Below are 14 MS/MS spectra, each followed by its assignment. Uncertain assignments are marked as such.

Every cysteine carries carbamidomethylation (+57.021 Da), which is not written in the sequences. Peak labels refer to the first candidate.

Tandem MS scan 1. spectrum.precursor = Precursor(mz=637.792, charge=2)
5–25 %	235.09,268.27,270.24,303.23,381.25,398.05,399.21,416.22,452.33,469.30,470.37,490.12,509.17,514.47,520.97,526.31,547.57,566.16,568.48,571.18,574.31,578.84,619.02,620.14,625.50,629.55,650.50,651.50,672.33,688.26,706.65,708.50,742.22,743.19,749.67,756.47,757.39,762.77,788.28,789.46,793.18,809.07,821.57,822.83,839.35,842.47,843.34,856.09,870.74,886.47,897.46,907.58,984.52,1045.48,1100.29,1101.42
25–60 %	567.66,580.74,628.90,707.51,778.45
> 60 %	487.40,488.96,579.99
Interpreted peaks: 303.23 (y2 +QR); 416.22 (y3 +L); 487.40 (y4 +A); 650.50 (y5 +Y); 707.51 (y6 +G); 778.45 (y7 +A); 907.58 (y8 +E); 788.28 (b7); 488.96 (y9-H3PO4^2); 270.24 (b3-H3PO4); 399.21 (b4-H3PO4); 469.30 (y4-H2O or a4); 470.37 (b5-H3PO4 or y4-NH3); 628.90 (p-H2O^2); 651.50 (y5+i); 708.50 (y6+i); 789.46 (b7+i)
Rank 1: LSS(ph)EAGYALQR 0.50 / LS(ph)SEAGYALQR 0.45

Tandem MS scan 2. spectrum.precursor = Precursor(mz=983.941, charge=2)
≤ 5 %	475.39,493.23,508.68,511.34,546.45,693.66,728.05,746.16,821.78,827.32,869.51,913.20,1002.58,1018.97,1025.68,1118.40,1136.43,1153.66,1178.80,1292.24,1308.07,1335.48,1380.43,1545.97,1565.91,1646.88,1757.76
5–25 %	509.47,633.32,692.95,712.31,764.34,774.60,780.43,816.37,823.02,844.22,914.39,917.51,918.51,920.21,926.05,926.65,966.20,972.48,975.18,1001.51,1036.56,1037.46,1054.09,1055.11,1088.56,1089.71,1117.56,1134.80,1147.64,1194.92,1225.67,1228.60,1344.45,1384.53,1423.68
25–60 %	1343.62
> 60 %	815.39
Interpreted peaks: 815.39 (y7); 914.39 (y8 +V); 1001.51 (y9 +S); 1088.56 (y10 +S); 1423.68 (y13 +PS(ph)A); 712.31 (y13^2); 966.20 (b9); 1228.60 (y12-H3PO4); 1036.56 (b10-NH3); 780.43 (a7); 975.18 (p-H2O^2); 816.37 (y7+i); 1002.58 (y9+i); 1037.46 (b10-NH3+i); 1089.71 (y10+i)
Rank 1: QQSSLPS(ph)ASSVPADEEVR 0.55 / QQSS(ph)LPSASSVPADEEVR 0.20 / QQS(ph)SLPSASSVPADEEVR 0.05

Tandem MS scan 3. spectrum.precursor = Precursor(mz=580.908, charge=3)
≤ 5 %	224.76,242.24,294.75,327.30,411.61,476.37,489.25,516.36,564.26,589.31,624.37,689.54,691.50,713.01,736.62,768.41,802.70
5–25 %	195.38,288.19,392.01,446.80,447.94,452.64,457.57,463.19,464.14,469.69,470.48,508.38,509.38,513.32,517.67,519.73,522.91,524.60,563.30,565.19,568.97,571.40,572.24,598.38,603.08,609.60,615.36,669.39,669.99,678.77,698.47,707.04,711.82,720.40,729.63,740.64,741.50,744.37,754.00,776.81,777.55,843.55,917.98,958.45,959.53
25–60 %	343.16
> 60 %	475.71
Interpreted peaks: 598.38 (y5); 343.16 (y6^2 +S); 457.57 (y8^2 +LD); 609.60 (y11^2 +TFG); 678.77 (y12^2 +H); 452.64 (y12^3); 508.38 (y13^3 +S(ph)); 624.37 (b5); 669.39 (y12-H2O^2); 475.71 (y13-H3PO4^3); 288.19 (b3-H3PO4); 843.55 (b8-H3PO4); 958.45 (b9-H3PO4)
Rank 1: AFS(ph)HTFGLDSDNHGR 0.80 / AFSHT(ph)FGLDSDNHGR 0.10 / AFSHTFGLDS(ph)DNHGR 0.05

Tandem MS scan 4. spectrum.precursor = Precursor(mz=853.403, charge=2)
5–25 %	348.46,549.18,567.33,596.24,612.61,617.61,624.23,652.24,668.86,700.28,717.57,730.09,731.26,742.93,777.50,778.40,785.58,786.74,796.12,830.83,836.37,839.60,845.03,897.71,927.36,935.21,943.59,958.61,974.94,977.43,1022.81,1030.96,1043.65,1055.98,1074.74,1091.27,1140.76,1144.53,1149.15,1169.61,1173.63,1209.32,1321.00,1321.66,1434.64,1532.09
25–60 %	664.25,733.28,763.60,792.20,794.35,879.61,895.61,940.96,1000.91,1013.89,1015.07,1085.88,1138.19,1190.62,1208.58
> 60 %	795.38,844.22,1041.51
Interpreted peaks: 1041.51 (y8); 1208.58 (y9 +S(ph)); 1321.66 (y10 +L); 1434.64 (y11 +L); 927.36 (y7-NH3); 943.59 (y8-H3PO4); 668.86 (y11-H3PO4^2); 567.33 (b6-H3PO4); 664.25 (b7-H3PO4); 844.22 (p-H2O^2)
Rank 1: LASLLS(ph)PQTS(ph)M(ox)LLR 0.70 / LASLLS(ph)PQT(ph)SM(ox)LLR 0.25

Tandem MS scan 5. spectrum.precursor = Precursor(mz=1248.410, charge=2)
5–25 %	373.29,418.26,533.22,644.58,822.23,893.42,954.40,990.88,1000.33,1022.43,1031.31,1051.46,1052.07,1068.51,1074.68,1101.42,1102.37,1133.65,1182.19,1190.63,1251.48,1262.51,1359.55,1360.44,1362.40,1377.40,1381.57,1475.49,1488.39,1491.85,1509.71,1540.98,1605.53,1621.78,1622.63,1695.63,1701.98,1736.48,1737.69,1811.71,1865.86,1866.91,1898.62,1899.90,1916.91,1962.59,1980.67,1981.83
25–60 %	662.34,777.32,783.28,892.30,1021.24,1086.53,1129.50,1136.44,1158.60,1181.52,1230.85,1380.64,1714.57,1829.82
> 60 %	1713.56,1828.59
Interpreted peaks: 418.26 (y4); 533.22 (y5 +D); 662.34 (y6 +E); 777.32 (y7 +D); 892.30 (y8 +D); 1021.24 (y9 +E); 1136.44 (y10 +D); 1251.48 (y11 +D); 1380.64 (y12 +E); 1509.71 (y13 +E); 1713.56 (y15 +GM(ox)); 1828.59 (y16 +D); 1051.46 (y19^2 +GSE); 783.28 (b8); 1475.49 (b14); 1362.40 (y12-H2O); 1695.63 (y15-H2O); 822.23 (b9-H2O); 1262.51 (b13-H3PO4); 1377.40 (b14-H3PO4); 1621.78 (b16-H3PO4); 1736.48 (b17-H3PO4); 1980.67 (b19-H3PO4); 893.42 (y8+i); 1022.43 (y9+i); 1381.57 (y12+i); 1714.57 (y15+i)
Rank 1: GGLS(ph)GSEDGM(ox)EEDDEDDEDEGGR 0.90 / GGLSGS(ph)EDGM(ox)EEDDEDDEDEGGR 0.10
Modifications: phosphorylation on S4 and oxidation on M10; Molecular formula: C89H135N26O54PS; Bond coverage: 13 of 22; Order not fixed by the main ion series: G1-S4, G5-E7, G9-M10, E20-R23

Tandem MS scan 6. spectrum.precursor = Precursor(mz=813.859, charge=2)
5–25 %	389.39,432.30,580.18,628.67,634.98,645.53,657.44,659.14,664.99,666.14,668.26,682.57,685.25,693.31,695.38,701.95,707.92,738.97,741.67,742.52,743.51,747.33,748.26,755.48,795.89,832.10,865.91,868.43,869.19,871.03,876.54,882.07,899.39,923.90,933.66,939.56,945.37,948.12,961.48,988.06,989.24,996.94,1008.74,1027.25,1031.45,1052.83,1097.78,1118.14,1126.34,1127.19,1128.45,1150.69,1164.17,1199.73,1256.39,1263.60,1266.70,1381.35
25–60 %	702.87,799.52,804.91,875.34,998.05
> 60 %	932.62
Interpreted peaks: 432.30 (y4); 899.39 (y9); 1027.25 (y11 +GA); 1128.45 (y12 +T); 1199.73 (y13 +A); 693.31 (y15^2 +AD); 657.44 (b8); 799.52 (b10 +AA); 1266.70 (b15); 1381.35 (b16 +D); 868.43 (b11-H2O); 804.91 (p-H2O^2)
Rank 1: AAVADATGAASS(ph)AAADAR 0.75 / AAVADATGAAS(ph)SAAADAR 0.25

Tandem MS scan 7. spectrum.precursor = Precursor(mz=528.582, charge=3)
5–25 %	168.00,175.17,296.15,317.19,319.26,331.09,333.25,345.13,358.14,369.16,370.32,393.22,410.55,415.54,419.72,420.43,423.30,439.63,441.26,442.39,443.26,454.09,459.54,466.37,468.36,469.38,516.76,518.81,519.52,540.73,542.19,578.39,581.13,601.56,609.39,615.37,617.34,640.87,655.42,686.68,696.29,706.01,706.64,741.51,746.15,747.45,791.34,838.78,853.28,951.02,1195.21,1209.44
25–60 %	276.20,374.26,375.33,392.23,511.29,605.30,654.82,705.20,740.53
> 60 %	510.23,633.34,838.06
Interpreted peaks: 175.17 (y1 +R); 276.20 (y2 +T); 375.33 (y3 +V); 633.34 (y5 +EE); 317.19 (y5^2); 601.56 (y10^2); 296.15 (b3 +T(ph)GG); 419.72 (b8^2); 540.73 (b10^2 +LE); 1209.44 (b11 +E); 605.30 (b11^2); 654.82 (b12^2 +V); 705.20 (b13^2 +T); 358.14 (y3-NH3); 615.37 (y5-H2O); 740.53 (b8-H3PO4); 696.29 (b13-H2O^2); 454.09 (a5); 741.51 (b8-H3PO4+i)
Rank 1: T(ph)GGSVDQLLEEVTR 0.50 / TGGS(ph)VDQLLEEVTR 0.50

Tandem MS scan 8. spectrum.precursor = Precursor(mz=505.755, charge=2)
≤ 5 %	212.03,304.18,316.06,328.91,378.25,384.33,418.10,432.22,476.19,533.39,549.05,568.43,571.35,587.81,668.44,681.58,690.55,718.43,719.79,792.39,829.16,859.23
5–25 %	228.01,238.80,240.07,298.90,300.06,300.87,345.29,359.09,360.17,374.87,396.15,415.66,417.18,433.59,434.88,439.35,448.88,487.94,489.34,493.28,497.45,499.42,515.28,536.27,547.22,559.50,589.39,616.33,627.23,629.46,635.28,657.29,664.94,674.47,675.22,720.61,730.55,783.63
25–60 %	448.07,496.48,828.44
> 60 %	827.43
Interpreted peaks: 345.29 (y3 +AVR); 629.46 (y6 +NGL); 730.55 (y7 +T); 536.27 (b5-NH3); 568.43 (b6-H3PO4)
Rank 1: LS(ph)TNGLAVR 0.80 / LST(ph)NGLAVR 0.10

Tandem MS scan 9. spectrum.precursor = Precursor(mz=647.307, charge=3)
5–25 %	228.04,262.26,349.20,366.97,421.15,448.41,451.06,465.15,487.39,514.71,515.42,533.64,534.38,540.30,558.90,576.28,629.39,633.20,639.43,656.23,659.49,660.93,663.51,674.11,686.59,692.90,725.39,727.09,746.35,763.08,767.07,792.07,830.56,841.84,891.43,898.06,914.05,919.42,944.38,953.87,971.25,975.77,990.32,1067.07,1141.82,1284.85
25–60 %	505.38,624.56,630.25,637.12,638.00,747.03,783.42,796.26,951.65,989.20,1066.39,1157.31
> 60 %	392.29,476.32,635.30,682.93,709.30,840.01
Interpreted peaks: 262.26 (y2 +SR); 349.20 (y3 +S); 448.41 (y4 +V); 505.38 (y5 +G); 633.20 (y6 +Q); 465.15 (b3 +FMW); 533.64 (b9^2); 747.03 (b13^2); 796.26 (b14^2 +V); 840.01 (b15^2 +S); 576.28 (b4-NH3); 709.30 (b12-H2O^2)
Rank 1: FMWQASQGEKNQGVSSR 0.75 / LGSGGSVS(ph)PEALAASAGVSSR 0.05

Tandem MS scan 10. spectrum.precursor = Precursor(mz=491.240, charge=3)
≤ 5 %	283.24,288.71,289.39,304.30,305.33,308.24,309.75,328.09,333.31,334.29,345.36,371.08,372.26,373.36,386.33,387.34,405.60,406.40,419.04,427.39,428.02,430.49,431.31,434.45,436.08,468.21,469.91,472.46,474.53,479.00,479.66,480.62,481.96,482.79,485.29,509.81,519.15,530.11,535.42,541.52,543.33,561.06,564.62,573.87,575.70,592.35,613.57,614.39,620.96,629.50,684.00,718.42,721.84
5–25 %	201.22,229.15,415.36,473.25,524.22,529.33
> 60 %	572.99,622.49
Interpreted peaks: 436.08 (y4); 529.33 (y9^2); 572.99 (y10^2 +S); 622.49 (y11^2 +V); 229.15 (b2 +DL); 328.09 (b3 +V); 592.35 (b10^2); 524.22 (y10-H3PO4^2); 468.21 (b5-H2O); 543.33 (b10-H3PO4^2); 201.22 (a2)
Rank 1: DLVSAVNRT(ph)FGGR 0.98
Modifications: phosphorylation on T9; Molecular formula: C59H99N20O22P; Bond coverage: 5 of 12; Order not fixed by the main ion series: D1-L2, A5-T9, G11-R13

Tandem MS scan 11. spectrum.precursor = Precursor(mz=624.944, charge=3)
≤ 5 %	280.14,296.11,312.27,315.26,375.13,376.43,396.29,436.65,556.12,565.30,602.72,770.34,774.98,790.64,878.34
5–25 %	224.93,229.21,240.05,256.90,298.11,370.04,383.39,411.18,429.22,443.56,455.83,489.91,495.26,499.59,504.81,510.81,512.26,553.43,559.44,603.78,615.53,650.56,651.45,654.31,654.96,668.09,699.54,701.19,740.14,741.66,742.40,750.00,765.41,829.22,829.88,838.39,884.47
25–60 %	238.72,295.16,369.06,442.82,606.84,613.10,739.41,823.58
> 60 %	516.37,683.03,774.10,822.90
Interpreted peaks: 375.13 (y3 +VTR); 512.26 (y4 +H); 770.34 (y6 +EE); 884.47 (y7 +N); 442.82 (y7^2); 654.31 (y10^2 +M(ox)YL); 683.03 (y11^2 +G); 739.41 (y12^2 +L); 822.90 (y13^2 +S(ph)); 229.21 (b2 +VE); 396.29 (b3 +S(ph)); 774.10 (y13-H3PO4^2); 838.39 (y14-H3PO4^2); 298.11 (b3-H3PO4); 411.18 (b4-H3PO4)
Rank 1: VES(ph)LGM(ox)YLNEEHVTR 0.99
Modifications: phosphorylation on S3 and oxidation on M6; Molecular formula: C76H122N21O30PS; Bond coverage: 8 of 14; Order not fixed by the main ion series: V1-E2, M6-L8, V13-R15

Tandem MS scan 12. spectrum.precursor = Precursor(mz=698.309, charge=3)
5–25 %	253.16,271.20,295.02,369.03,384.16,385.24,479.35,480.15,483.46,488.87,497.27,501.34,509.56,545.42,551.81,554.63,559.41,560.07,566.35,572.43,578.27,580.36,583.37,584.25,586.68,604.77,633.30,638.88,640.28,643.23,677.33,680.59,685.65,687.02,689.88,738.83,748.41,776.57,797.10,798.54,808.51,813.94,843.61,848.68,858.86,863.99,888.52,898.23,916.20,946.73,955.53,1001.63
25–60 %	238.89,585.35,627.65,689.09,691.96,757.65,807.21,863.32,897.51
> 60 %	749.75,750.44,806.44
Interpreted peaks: 501.34 (y5); 572.43 (y6 +A); 776.57 (y8 +GM(ox)); 863.32 (y9 +S); 559.41 (y11^2 +SS(ph)); 643.23 (y13^2 +PA); 749.75 (y15^2 +GR); 806.44 (y16^2 +L); 946.73 (y18^2 +S(ph)I); 369.03 (b3 +NSS(ph)); 808.51 (b7); 488.87 (b9^2 +PA); 797.10 (b15^2); 384.16 (b4-H3PO4); 497.27 (b5-H3PO4); 578.27 (b5-NH3); 483.46 (b10-H3PO4^2); 638.88 (b13-H3PO4^2); 385.24 (b4-H3PO4+i)
Rank 1: NSS(ph)ILGRPASS(ph)SGM(ox)APLGSK 0.35 / NSS(ph)ILGRPAS(ph)SSGM(ox)APLGSK 0.25 / NS(ph)SILGRPASS(ph)SGM(ox)APLGSK 0.10 / NSS(ph)ILGRPASSS(ph)GM(ox)APLGSK 0.10

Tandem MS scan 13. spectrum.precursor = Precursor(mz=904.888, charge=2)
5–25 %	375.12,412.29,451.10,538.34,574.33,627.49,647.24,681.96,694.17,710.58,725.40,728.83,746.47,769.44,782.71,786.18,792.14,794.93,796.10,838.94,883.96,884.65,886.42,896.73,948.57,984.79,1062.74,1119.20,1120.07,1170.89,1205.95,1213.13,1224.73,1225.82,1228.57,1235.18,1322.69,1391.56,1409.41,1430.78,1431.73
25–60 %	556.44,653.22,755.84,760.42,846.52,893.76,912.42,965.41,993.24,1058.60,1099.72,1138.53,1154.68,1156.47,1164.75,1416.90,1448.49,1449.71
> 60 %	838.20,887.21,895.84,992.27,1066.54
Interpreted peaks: 375.12 (y3 +LSR); 653.22 (y5 +YD); 992.27 (y8 +S(ph)GD); 1164.75 (y10 +TA); 1322.69 (y12 +SA); 1409.41 (y13 +S); 769.44 (y15^2 +AG); 574.33 (b7); 746.47 (b9 +AT); 1156.47 (b13); 965.41 (y9-H3PO4); 1066.54 (y10-H3PO4); 1391.56 (y13-H2O); 755.84 (y16-H3PO4^2); 886.42 (b11-H3PO4); 1058.60 (b13-H3PO4); 1138.53 (b13-H2O); 895.84 (p-H2O^2); 993.24 (y8+i)
Rank 1: SLAAGSSATAS(ph)GDYDLSR 0.95
Modifications: phosphorylation on S11; Molecular formula: C70H114N21O33P; Bond coverage: 9 of 17; Order not fixed by the main ion series: S1-A3, A4-G5, S11-D13, Y14-D15, L16-R18

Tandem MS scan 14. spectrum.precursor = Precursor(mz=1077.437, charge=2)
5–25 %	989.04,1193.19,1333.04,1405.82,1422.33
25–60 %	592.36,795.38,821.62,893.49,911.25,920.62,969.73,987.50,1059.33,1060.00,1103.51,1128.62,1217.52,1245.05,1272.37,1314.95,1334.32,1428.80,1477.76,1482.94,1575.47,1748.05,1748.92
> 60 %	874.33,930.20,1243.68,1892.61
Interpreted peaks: 592.36 (y6); 821.62 (y9 +AGT); 920.62 (y10 +V); 1243.68 (y13 +PPE); 1314.95 (y14 +A); 1428.80 (y15 +N); 1575.47 (y16 +M(ox)); 1748.05 (y18 +GD); 874.33 (y18^2); 911.25 (b8); 1892.61 (b19); 893.49 (b8-H2O); 1217.52 (b11-NH3); 1748.92 (y18+i)
Rank 1: T(ph)PQGDM(ox)NAPPEVAGTSAGDDK 0.90
Modifications: phosphorylation on T1 and oxidation on M6; Molecular formula: C83H133N24O39PS; Bond coverage: 9 of 20; Order not fixed by the main ion series: T1-Q3, G4-D5, P9-E11, A13-T15, S16-D19, D20-K21

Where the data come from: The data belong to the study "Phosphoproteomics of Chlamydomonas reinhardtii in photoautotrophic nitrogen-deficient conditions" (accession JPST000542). Protein cleavage by trypsin. The experiment used LTQ Orbitrap as its mass spectrometer. Fragment masses are of low resolution, good to about 0.5 m/z.